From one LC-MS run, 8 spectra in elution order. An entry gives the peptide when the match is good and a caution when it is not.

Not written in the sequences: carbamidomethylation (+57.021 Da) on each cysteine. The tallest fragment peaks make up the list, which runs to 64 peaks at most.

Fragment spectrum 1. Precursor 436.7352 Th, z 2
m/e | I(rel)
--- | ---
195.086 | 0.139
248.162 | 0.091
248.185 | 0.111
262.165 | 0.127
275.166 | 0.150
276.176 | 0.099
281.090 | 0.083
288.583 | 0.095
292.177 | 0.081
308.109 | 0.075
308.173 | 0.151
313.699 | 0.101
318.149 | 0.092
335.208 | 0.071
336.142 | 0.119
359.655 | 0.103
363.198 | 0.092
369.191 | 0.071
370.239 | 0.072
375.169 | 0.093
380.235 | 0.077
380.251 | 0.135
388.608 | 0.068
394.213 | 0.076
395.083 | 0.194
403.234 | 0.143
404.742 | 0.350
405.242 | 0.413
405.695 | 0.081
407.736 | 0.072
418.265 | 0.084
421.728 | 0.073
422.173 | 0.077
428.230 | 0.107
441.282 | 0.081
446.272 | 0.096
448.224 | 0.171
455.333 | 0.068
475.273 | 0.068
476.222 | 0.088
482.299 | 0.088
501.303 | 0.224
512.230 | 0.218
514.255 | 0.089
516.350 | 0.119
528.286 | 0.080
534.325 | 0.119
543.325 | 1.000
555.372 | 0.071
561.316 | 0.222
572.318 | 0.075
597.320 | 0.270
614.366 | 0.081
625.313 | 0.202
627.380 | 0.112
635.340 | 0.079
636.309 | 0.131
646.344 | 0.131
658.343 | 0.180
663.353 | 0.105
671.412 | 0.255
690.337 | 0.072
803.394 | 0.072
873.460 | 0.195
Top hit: HGIM(+15.99)GLTK
Reliability: 90%
Modified residues: oxidation on M4; Calculated mass: 871.4586 Da; Source protein: D-xylose 1-dehydrogenase (CCNA_03495, A0A0H3CDF4); Species: Caulobacter vibrioides; Order not fixed by the main ion series: H1-G2, T7-K8
Fragment assignments: {"248.162": "y2", "418.265": "y4", "195.086": "b2", "308.173": "b3", "512.230": "b5", "625.313": "b6", "501.303": "y5-64", "671.412": "y7-64", "561.316": "b6-64", "597.320": "a6", "428.230": "parent-17(2+)"}

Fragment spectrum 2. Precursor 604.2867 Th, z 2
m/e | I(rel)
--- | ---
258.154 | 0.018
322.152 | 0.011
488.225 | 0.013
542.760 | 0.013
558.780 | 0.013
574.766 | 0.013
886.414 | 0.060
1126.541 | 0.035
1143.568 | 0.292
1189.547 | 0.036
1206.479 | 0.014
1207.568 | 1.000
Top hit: RGMIQGQDM(+15.99)R
Reliability: 60%
Could also be: something else, 40%
Fragment assignments: {"322.152": "y2", "886.414": "b8", "258.154": "y2-64", "1207.568": "parent"}

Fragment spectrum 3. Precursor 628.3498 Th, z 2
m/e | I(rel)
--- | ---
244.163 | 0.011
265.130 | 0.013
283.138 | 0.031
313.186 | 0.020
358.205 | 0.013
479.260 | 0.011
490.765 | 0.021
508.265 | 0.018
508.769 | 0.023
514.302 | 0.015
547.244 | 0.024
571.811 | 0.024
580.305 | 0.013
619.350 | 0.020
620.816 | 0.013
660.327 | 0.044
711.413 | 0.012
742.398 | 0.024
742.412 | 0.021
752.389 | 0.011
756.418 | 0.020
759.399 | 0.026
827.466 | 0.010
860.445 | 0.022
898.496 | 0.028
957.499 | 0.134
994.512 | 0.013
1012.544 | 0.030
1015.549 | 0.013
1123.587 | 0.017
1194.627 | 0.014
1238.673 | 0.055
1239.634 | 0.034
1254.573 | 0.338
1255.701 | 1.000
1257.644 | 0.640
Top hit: KGGSIALEAANPK
Reliability: 90%
Modified residues: none; Calculated mass: 1254.6932 Da; Source protein: LexA repressor (lexA, Q9A724); Species: Caulobacter vibrioides; Order not fixed by the main ion series: K1-A6, L7-E8, P12-K13
Fragment assignments: {"244.163": "y2", "358.205": "y3", "742.412": "y7", "514.302": "b6", "756.418": "b8", "827.466": "b9", "898.496": "b10", "1012.544": "b11", "994.512": "b11-18", "619.350": "parent-18(2+)", "1255.701": "parent"}

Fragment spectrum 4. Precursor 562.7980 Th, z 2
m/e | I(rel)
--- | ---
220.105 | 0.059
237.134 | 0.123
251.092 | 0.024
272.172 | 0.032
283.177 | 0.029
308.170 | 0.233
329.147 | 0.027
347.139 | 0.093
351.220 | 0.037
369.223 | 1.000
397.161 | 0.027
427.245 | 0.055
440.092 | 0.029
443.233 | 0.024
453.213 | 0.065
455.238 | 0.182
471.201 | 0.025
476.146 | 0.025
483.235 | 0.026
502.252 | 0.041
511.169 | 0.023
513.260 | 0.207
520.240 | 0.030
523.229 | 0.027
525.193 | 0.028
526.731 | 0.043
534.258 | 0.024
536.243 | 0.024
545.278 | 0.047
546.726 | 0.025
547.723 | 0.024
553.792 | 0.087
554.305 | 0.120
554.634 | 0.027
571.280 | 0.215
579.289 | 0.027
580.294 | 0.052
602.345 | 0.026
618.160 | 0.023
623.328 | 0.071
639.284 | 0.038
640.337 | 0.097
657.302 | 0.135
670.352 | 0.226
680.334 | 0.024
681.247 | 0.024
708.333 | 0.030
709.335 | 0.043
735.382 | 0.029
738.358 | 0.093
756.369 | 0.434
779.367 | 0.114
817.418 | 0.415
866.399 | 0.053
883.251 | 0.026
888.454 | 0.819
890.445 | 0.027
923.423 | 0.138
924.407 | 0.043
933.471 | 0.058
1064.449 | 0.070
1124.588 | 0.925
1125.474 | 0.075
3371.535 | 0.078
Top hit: VHAFVSDPPR
Reliability: 99%
Modified residues: none; Calculated mass: 1123.5774 Da; Source protein: Pyocin large subunit family protein (CCNA_03826, A0A0H3CE66); Species: Caulobacter vibrioides; Order not fixed by the main ion series: S6-D7, P9-R10
Fragment assignments: {"272.172": "y2", "369.223": "y3", "571.280": "y5", "670.352": "y6", "817.418": "y7", "888.454": "y8", "513.260": "y9(2+)", "237.134": "b2", "308.170": "b3", "455.238": "b4", "554.305": "b5", "756.369": "b7", "623.328": "b6-18", "738.358": "b7-18", "427.245": "a4", "553.792": "parent-18(2+)", "1124.588": "parent"}
Another precursor seems to contribute: AMGSAEEFQR/2 at m/z 563.25, with b4 347.139, y4 579.289, y5 708.333, y6 779.367, y7 866.399, y8 923.423

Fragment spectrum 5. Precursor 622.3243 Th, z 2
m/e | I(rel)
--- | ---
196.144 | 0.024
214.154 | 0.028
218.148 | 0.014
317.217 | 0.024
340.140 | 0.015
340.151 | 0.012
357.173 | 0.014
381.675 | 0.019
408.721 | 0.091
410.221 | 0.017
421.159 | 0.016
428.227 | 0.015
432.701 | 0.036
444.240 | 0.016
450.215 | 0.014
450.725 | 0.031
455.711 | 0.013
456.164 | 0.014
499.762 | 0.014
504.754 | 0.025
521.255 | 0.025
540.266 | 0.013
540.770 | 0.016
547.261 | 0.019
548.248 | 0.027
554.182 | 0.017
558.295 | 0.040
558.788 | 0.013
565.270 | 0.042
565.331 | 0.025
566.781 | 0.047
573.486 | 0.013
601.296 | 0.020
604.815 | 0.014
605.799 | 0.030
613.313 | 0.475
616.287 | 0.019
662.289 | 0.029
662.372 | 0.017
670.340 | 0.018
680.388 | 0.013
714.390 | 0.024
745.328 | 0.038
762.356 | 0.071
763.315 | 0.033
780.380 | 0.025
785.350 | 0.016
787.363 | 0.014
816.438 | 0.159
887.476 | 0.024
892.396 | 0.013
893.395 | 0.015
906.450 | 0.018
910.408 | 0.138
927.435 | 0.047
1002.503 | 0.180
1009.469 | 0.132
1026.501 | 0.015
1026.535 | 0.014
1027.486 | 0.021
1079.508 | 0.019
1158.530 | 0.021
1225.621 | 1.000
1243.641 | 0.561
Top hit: QIDAHNTFVAK
Reliability: 99%
Modified residues: none; Calculated mass: 1242.6357 Da; Source protein: Flagellin FljJ (fljJ, P02969); Species: Caulobacter vibrioides; Order not fixed by the main ion series: T7-F8, A10-K11
Fragment assignments: {"218.148": "y2", "317.217": "y3", "565.331": "y5", "816.438": "y7", "408.721": "y7(2+)", "887.476": "y8", "444.240": "y8(2+)", "1002.503": "y9", "558.295": "y10(2+)", "357.173": "b3", "565.270": "b5", "927.435": "b8", "1026.501": "b9", "340.151": "b3-17", "547.261": "b5-18", "548.248": "b5-17", "662.289": "b6-17", "762.356": "b7-18", "381.675": "b7-18(2+)", "910.408": "b8-17", "455.711": "b8-17(2+)", "1009.469": "b9-17", "504.754": "b9-18(2+)", "1079.508": "b10-18", "540.266": "b10-18(2+)", "214.154": "a2", "613.313": "parent-18(2+)", "1243.641": "parent", "540.770": "b10-18(2+) M+1"}

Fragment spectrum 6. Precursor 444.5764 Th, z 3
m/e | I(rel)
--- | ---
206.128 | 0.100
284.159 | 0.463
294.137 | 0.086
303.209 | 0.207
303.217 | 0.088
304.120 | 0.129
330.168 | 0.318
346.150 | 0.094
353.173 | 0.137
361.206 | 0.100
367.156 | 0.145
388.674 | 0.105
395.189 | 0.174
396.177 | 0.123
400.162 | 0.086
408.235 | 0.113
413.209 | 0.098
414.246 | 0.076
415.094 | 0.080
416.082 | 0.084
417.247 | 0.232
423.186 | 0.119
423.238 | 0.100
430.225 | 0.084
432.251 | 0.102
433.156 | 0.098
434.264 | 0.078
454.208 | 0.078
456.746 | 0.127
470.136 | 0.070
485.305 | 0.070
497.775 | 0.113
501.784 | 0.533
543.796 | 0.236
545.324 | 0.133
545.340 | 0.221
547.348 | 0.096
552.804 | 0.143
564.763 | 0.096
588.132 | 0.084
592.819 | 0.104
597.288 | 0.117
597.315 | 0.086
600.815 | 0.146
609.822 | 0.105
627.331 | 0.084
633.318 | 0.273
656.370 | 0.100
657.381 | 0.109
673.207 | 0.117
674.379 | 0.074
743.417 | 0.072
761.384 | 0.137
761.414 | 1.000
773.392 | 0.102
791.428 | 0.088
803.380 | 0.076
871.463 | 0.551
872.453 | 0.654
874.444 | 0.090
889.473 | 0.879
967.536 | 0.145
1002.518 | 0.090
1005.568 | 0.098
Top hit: LDTLQSEIERK
Reliability: 99%
Modified residues: none; Calculated mass: 1330.7092 Da; Source protein: Phosphate-specific transport system accessory protein PhoU homolog (phoU, B8GYG5); Species: Caulobacter vibrioides; Order not fixed by the main ion series: D2-T3, R10-K11
Fragment assignments: {"303.217": "y2", "432.251": "y3", "545.340": "y4", "674.379": "y5", "761.414": "y6", "889.473": "y7", "501.784": "y8(2+)", "609.822": "y10(2+)", "330.168": "b3", "414.246": "y3-18", "656.370": "y5-18", "743.417": "y6-18", "871.463": "y7-18", "872.453": "y7-17", "543.796": "y9-17(2+)", "600.815": "y10-18(2+)"}

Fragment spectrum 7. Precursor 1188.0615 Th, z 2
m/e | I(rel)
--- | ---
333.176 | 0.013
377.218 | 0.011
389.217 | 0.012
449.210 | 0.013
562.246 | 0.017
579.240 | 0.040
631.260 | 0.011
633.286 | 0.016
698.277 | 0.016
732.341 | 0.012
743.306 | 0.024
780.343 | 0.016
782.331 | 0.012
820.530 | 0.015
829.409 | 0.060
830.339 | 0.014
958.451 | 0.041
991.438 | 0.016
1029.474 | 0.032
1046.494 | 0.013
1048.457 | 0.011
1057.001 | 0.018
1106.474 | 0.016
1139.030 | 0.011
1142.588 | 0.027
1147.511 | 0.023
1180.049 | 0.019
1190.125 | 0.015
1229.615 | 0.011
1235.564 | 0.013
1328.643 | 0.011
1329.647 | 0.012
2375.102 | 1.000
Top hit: TYGQEYGFTVSIAEPVAGGDGEK
Reliability: 99%
Modified residues: none; Calculated mass: 2374.0965 Da; Source protein: Riboflavin biosynthesis protein (CCNA_00740, A0A0H3C659); Species: Caulobacter vibrioides; Order not fixed by the main ion series: T1-E5, Y6-T9, G18-D20, G21-K23
Fragment assignments: {"333.176": "y3", "562.246": "y6", "633.286": "y7", "732.341": "y8", "829.409": "y9", "958.451": "y10", "1029.474": "y11", "1142.588": "y12", "1229.615": "y13", "1328.643": "y14", "579.240": "b5", "2375.102": "parent", "1329.647": "y14 M+1"}

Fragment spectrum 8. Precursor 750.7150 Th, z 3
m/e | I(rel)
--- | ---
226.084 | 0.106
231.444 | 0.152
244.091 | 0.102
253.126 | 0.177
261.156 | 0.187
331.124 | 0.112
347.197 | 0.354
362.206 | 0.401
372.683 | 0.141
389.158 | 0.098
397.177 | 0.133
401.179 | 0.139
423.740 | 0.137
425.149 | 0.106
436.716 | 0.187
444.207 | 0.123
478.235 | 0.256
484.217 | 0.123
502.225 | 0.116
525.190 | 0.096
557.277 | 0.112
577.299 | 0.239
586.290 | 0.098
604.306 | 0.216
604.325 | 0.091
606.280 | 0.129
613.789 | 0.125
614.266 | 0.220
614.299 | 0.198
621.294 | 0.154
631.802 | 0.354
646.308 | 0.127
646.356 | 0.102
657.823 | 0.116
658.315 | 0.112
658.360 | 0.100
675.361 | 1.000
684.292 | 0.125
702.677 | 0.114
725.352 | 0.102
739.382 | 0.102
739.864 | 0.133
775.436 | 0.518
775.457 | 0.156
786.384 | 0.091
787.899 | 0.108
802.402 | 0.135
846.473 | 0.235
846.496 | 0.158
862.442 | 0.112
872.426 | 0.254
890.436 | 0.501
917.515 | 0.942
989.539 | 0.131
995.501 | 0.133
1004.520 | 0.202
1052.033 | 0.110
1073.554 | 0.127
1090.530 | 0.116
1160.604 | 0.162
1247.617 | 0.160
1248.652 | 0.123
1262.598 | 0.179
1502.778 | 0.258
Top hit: FITAGNASQLSDGAAAVVVMEAK
Reliability: 99%
Modified residues: none; Calculated mass: 2249.1362 Da; Source protein: acetyl-CoA C-acyltransferase (CCNA_03575, A0A0H3CFB3); Species: Caulobacter vibrioides; Order not fixed by the main ion series: A4-N6, A7-Q9, D12-G13, E21-K23
Fragment assignments: {"347.197": "y3", "478.235": "y4", "577.299": "y5", "775.436": "y7", "846.473": "y8", "423.740": "y8(2+)", "917.515": "y9", "1160.604": "y12", "1247.617": "y13", "995.501": "y21(2+)", "1052.033": "y22(2+)", "261.156": "b2", "362.206": "b3", "604.306": "b6", "890.436": "b9", "1262.598": "b13", "658.360": "y6-18", "586.290": "b6-18", "658.315": "b7-17", "872.426": "b9-18", "862.442": "a9", "244.091": "internal DGA", "331.124": "internal SDGA", "401.179": "internal NASQ", "444.207": "internal QLSD"}

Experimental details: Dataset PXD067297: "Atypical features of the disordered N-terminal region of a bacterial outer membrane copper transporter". This one is from Caulobacter vibrioides NA1000. Sample conditions: strain: NA1000; medium: PYE. Proteins were proteolysed with trypsin. Mass spectrometer: timsTOF Pro.